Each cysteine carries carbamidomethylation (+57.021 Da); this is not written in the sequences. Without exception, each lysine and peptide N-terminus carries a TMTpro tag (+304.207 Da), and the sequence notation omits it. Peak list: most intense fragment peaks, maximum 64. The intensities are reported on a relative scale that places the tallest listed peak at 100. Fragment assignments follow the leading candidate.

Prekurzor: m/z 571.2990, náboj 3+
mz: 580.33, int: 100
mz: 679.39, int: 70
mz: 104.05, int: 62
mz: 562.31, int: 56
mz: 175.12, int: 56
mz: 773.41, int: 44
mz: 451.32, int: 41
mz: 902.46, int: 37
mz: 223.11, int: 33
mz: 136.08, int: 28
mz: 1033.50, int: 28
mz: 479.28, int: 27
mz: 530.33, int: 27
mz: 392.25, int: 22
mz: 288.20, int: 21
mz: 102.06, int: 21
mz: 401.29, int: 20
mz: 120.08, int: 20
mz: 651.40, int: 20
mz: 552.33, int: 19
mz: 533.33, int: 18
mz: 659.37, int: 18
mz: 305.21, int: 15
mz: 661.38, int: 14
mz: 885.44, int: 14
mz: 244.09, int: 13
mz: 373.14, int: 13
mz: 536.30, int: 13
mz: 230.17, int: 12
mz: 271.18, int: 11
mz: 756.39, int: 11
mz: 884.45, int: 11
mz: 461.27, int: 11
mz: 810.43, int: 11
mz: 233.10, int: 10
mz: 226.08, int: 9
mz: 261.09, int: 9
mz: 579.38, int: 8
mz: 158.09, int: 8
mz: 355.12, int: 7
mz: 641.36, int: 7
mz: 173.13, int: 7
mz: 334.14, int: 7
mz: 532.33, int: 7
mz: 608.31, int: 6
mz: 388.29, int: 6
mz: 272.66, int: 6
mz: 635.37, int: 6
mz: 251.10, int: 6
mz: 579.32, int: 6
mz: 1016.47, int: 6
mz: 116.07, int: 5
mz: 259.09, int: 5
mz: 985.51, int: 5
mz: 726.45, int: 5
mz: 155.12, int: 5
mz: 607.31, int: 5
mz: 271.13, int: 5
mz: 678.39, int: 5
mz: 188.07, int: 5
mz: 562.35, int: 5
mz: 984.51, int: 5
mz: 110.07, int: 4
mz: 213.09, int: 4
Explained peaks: y1 +R 175.12 | y2 +L 288.20 | y3 +I 401.29 | y4 +E 530.33 | y5 +E 659.37 | y6 +N 773.41 | y7 +E 902.46 | y8 +M 1033.50 | b1 +S 392.25 | b2 +S 479.28 | b3 +T 580.33 | b4 +V 679.39 | b5 +M 810.43 | y1-NH3 158.09 | y2-NH3 271.18 | y5-H2O 641.36 | y6-NH3 756.39 | y7-H2O 884.45 | y7-NH3 885.44 | y8-NH3 1016.47 | y10-H2O^2+ 608.31 | b2-H2O 461.27 | b3-H2O 562.31 | b4-H2O 661.38 | a3 552.33 | a4 651.40 | int. EN-H2O 226.08 | int. ME-CO 233.10 | int. EN 244.09 | int. EE 259.09 | int. ME 261.09 | int. ENE-H2O 355.12 | int. ENE 373.14 | imm E 102.06 | imm M 104.05 | tag ion 305.21
Leading candidate: SSTVMENEEILR
Match probability: 0.99
PTMs: only the fixed ones
Calculated mass: 1710.8783 Da
Mass error: -1.8 ppm
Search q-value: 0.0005
Neutral mass: 1710.875 Da

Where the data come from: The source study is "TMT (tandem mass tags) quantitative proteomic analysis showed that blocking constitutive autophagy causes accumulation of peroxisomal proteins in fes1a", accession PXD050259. Organism: Arabidopsis thaliana. Recorded for this sample: material: seedlings; medium: MS solid medium. The digest was prepared with trypsin. Instrument and fragmentation method: Q Exactive HF, HCD.